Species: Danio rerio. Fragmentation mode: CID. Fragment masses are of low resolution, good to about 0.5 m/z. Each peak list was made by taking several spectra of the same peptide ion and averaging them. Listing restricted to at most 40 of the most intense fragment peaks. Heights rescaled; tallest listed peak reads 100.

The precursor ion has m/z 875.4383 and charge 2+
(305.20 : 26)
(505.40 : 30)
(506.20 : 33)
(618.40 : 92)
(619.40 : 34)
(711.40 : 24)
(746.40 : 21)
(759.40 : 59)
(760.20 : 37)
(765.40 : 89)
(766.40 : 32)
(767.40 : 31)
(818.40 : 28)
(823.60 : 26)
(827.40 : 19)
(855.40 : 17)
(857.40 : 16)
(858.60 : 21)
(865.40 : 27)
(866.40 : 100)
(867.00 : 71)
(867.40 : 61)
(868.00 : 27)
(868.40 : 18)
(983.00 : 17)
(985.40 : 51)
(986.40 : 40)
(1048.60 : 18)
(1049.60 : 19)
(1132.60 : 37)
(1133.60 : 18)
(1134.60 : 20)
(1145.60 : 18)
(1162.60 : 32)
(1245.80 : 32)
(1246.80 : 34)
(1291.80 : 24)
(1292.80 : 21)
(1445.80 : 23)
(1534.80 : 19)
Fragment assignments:
305.20,y3+ +SAK
505.40,y5+ +EA
618.40,y6+ +L
765.40,y7+ +F
1048.60,y10+ +GLL
1162.60,y11+ +N
1291.80,y12+ +E
746.40,y14++ +AE
759.40,b7+
985.40,b9+ +LL
1132.60,b10+ +F
1245.80,b11+ +L
1445.80,b13+ +EA
1145.60,y11-NH3+
855.40,b8-NH3+
866.40,precursor-H2O++
619.40,y6+ iso1
766.40,y7+ iso1
986.40,b9+ iso1
1133.60,b10+ iso1
1292.80,y12+ iso1
Call: Q(pyro)FAEENGLLFLEASAK
P(correct): 99%
Modifications: cyclisation to pyroglutamate on Q1; Molecular formula: C80H120N18O26; Order not fixed by the main ion series: Q1-F2, A3-E4, E12-A13, S14-K16